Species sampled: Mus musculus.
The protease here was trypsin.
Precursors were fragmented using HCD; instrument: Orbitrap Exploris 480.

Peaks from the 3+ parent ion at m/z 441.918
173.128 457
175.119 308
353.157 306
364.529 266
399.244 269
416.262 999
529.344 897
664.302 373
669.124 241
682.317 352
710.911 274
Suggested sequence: NHTLSELLQLR, 0.99
Modified residues: none
Formula: C57H98N18O18
Calculated monoisotopic mass: 1322.7306 Da
Share of listed intensity explained: 68%
Bond coverage: 5 of 10
Source protein: E3 ubiquitin-protein ligase TRIM47 (Trim47, Q8C0E3)
Location: 70-80
Residues whose order the peaks leave open: N1-T3, L4-E6, Q9-L10
Fragment ions:
mz,ion
175.12,y1
416.26,y3
529.34,y4
353.16,b3
682.32,b6
664.30,b6-18